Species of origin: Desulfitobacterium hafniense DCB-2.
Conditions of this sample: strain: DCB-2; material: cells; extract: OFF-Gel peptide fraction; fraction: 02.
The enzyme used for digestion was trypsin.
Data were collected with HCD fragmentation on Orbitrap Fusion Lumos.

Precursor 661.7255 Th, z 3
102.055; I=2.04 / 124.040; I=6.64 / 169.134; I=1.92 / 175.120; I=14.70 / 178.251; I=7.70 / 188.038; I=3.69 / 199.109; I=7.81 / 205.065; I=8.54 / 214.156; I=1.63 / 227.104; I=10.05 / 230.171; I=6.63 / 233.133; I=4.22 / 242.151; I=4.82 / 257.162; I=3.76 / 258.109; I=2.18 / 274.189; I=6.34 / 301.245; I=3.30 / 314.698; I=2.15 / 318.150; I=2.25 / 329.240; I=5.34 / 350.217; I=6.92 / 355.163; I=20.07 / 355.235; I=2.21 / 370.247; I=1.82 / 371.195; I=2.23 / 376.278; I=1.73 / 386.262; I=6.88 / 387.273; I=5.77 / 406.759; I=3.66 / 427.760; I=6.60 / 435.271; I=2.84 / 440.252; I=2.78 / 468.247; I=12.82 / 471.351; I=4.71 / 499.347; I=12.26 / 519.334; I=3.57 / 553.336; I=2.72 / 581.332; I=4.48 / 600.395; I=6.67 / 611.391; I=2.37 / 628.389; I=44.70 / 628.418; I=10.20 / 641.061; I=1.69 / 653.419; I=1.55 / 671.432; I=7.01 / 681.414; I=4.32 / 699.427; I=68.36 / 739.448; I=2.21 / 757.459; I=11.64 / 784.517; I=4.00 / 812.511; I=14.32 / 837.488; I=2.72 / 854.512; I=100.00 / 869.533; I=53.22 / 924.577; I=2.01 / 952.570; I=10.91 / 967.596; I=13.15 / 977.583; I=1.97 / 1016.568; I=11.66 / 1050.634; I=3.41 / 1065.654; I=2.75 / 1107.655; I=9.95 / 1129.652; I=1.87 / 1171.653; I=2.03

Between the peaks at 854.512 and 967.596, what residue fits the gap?
The residue mass of leucine or isoleucine (L/I) is 113.084, which matches the gap of 113.084.

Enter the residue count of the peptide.
Its length is 16 residues.

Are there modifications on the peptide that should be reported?
Yes, list a TMT 6/10/11-plex tag on the N-terminus and oxidation on M8.

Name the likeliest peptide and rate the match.
[TMT6plex]-VGLEALGM[Oxidation]LPEQLIVR [99%]

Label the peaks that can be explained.
102.055 immonium E, 175.120 y1, 199.109 internal PE-CO, 205.065 internal GM[Oxidation], 214.156 internal QL-CO, 227.104 internal PE, 230.171 tag ion, 242.151 internal QL, 257.162 y2-NH3, 258.109 internal EQ, 274.189 y2, 301.245 a1, 318.150 internal LGM[Oxidation], 329.240 b1, 355.163 internal PEQ, 355.235 internal QLI, 370.247 y3-NH3, 371.195 internal EQL, 386.262 b2, 387.273 y3, 427.760 y7++, 468.247 internal LPEQ, 471.351 a3, 499.347 b3, 581.332 internal PEQLI, 600.395 a4, 611.391 y5-NH3, 628.389 b4, 628.418 y5, 671.432 a5, 681.414 b5-H2O, 699.427 b5, 739.448 y6-H2O, 757.459 y6, 784.517 a6, 812.511 b6, 837.488 y7-NH3, 854.512 y7, 869.533 b7, 952.570 b8-CH4SO, 967.596 y8, 1016.568 b8, 1050.634 y9-CH4SO, 1065.654 b9-CH4SO, 1107.655 y10-CH4SO, 1129.652 b9, 1171.653 y10

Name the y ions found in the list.
y1, y2, y3, y5, y6, y7, y8 and y10.

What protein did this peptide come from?
Uncharacterized protein (Dhaf_0672, B8FVV1), residues 286 to 301.